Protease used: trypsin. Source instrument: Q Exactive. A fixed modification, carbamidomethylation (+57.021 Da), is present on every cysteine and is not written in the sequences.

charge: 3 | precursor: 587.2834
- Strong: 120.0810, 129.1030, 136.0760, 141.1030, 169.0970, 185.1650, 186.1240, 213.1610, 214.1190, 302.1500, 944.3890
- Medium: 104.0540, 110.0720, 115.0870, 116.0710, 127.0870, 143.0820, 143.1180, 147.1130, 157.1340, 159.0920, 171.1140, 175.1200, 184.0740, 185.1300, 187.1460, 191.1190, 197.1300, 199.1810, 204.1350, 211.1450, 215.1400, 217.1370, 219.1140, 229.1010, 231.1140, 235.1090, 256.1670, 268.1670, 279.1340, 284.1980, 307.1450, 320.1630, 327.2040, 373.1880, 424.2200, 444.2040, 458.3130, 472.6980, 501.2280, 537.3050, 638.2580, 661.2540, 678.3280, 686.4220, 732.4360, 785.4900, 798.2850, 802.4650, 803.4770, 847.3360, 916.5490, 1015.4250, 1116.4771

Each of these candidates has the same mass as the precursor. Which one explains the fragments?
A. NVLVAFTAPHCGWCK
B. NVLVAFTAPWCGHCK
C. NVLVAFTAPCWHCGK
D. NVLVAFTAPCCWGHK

Answer: B, NVLVAFTAPWCGHCK.

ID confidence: confident
Ion assignments:
Imm-H	110.07
Imm-F	120.08
y1-H2O	129.10
int(AP-CO)	141.10
int(VA-CO)	143.12
y1	147.11
Imm-W	159.09
int(AP)	169.10
int(VA)	171.11
int(VL-CO)	185.17
a2	186.12
int(AF-CO)	191.12
int(VL)	213.16
b2	214.12
int(AF)	219.11
int(LVA)	284.20
int(AFT-H2O)	302.15
y2	307.15
int(AFT)	320.16
b3	327.20
y3	444.20
y7(2+)	472.70
y4	501.23
y5	661.25
int(PWCGHC)	798.29
y6	847.34
y7	944.39
y8	1015.43
y9	1116.48